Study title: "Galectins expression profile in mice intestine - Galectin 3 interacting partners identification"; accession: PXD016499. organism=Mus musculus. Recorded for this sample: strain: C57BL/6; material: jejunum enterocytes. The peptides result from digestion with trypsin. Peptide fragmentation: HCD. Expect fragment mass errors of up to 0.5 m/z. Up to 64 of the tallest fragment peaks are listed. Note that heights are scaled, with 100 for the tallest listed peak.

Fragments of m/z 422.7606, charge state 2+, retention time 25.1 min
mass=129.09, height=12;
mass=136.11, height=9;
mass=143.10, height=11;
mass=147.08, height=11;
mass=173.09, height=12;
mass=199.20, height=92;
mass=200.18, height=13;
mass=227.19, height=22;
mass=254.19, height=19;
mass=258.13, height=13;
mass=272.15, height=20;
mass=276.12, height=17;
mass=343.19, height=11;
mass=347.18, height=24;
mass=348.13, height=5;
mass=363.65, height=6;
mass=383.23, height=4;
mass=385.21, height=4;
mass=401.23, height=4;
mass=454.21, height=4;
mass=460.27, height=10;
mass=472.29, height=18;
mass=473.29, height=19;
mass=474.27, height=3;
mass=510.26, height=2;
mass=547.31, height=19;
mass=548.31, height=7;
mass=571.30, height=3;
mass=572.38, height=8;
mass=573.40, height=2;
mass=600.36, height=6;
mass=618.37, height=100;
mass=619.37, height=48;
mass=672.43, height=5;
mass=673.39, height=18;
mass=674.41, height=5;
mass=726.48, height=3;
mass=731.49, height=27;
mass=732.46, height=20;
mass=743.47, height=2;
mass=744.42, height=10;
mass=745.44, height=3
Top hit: LLASLAEK, 0.99
Precursor error: +0.1 ppm | Intensity explained: 63% | Bond coverage: 7 of 7 | Source protein: E3 ubiquitin-protein ligase TRIM31 (Trim31, Q8R0K2) | Residues: 69-76 | Precursor neutral mass: 843.507 Da | Residues the ladder does not order: none
Peak labels:
147.08 → y1
276.12 → y2
347.18 → y3
460.27 → y4
547.31 → y5
618.37 → y6
731.49 → y7
227.19 → b2
385.21 → b4
129.09 → y1-H2O
258.13 → y2-H2O
600.36 → y6-H2O
199.20 → a2
548.31 → y5 isotope
619.37 → y6 isotope